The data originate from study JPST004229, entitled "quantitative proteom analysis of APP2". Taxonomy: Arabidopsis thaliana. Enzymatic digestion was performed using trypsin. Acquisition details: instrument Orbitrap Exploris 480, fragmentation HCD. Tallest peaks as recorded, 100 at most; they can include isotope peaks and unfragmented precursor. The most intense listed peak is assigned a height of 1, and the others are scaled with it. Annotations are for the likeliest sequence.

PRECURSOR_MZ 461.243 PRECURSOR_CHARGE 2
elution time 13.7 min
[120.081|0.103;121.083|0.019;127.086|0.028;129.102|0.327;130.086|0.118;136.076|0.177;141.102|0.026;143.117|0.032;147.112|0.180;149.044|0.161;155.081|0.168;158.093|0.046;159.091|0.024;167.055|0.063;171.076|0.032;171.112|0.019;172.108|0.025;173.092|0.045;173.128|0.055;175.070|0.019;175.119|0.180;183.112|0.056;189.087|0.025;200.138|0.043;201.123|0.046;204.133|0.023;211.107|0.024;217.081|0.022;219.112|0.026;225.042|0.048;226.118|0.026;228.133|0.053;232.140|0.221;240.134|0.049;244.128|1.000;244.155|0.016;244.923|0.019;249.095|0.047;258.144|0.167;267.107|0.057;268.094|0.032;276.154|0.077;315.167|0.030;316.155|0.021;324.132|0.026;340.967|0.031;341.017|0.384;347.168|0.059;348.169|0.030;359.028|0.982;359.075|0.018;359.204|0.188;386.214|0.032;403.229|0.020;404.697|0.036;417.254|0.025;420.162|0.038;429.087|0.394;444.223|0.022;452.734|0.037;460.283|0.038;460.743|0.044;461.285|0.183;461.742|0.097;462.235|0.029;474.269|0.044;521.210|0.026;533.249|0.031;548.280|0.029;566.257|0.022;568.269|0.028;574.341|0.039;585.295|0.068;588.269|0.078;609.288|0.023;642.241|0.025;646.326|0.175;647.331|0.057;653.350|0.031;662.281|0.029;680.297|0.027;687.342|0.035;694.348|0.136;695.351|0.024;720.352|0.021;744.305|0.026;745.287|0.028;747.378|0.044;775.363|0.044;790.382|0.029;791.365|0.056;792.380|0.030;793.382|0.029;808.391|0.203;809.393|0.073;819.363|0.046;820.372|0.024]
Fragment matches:
ion	m/z
y1	147.112
y2	276.154
y5	694.348
y6	808.391
y6^2	404.697
b2	228.133
b5	646.326
b6	775.363
y1-18	129.102
y1-17	130.086
y2-18	258.144
y6-18	790.382
y6-17	791.365
b2-17	211.107
a2	200.138
a6	747.378
imm(F)	120.081
imm(F) iso1	121.083
b5 iso1	647.331
y5 iso1	695.351
y6 iso1	809.393
Peptide call: LNFRDEK
Conf.: favoured